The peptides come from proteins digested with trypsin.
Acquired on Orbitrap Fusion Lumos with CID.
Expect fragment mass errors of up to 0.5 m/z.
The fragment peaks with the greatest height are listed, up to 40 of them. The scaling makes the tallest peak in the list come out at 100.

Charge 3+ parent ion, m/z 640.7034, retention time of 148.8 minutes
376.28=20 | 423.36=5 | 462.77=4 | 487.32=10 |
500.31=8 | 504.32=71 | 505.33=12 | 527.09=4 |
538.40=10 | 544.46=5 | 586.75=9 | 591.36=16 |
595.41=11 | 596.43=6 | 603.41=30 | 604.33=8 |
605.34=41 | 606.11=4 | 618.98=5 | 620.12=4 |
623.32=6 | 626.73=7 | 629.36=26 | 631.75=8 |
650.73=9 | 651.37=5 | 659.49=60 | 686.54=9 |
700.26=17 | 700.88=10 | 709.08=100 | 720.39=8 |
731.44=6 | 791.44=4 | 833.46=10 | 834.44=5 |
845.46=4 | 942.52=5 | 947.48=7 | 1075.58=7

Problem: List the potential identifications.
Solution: [TMT6plex]-LFTELNQNQVQK[TMT6plex]
Probability: 0.99

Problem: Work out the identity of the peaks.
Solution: {"y1+": 376.28, "y5++": 423.36, "y6++ or y2-NH3+": 487.32, "y2+": 504.32, "y2+ isotope": 505.33, "b7++": 538.40, "y7++": 544.46, "b3+": 591.36, "b8++": 595.41, "y3+": 603.41, "y3+ isotope": 604.33, "b9++": 659.49, "b10++": 709.08, "b4+": 720.39, "y4+": 731.44, "b5+": 833.46, "b5+ isotope": 834.44, "y5+": 845.46, "b6+": 947.48, "b7+": 1075.58}